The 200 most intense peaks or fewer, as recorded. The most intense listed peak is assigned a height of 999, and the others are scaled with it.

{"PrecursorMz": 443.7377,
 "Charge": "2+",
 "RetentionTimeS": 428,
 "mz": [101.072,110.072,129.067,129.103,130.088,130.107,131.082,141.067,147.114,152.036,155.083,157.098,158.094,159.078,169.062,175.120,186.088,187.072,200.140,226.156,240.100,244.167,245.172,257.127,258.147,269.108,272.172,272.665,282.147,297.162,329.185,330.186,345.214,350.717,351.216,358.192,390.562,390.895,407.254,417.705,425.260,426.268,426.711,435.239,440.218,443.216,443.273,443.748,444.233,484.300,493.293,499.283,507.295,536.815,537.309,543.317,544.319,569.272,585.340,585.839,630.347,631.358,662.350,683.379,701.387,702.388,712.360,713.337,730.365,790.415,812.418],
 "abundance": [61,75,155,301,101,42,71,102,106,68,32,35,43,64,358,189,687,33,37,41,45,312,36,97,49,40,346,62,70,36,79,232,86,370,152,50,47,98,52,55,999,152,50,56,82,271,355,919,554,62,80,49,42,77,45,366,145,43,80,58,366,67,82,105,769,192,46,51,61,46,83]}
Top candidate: GQASPTTPK [secure]
Mods: none
Elemental formula: C37H63N11O14
Bond coverage: 6 of 8
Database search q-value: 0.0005
Protein: 2-oxoacid ferredoxin oxidoreductase (C3Y92_08005, A0A4P6HJB0)
Residues the ladder does not order: G1-Q2, P5-T6
Peak identities: 101.072 (imm(Q)); 129.103 (y1-H2O); 130.088 (y1-NH3); 130.107 (y1-H2O isotope); 131.082 (int AS-CO); 141.067 (int AS-H2O); 147.114 (y1); 158.094 (a2); 159.078 (int AS); 169.062 (b2-NH3); 186.088 (b2); 226.156 (y2-H2O); 240.100 (b3-NH3); 244.167 (y2); 245.172 (y2 isotope); 257.127 (b3); 345.214 (y3); 543.317 (y5); 544.319 (y5 isotope); 630.347 (y6); 683.379 (y7-H2O); 701.387 (y7); 702.388 (y7 isotope); 812.418 (y8-NH3)

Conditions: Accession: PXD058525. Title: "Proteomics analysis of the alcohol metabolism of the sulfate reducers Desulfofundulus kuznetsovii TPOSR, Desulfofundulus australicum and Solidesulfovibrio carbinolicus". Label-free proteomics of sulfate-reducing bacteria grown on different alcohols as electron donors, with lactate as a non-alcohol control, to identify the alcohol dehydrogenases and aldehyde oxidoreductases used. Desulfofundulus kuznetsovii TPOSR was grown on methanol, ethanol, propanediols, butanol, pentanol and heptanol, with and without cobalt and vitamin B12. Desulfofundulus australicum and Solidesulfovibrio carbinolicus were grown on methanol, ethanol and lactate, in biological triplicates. Experimental condition: material: cells; genotype: wild type; treatment: electron donor: methanol; dose: 20 mM; medium: sulfate basal medium with cobalt and vitamin B12; time: mid-exponential phase. The protease used was trypsin. Fragment spectra were generated by HCD and measured on Orbitrap Exploris 480.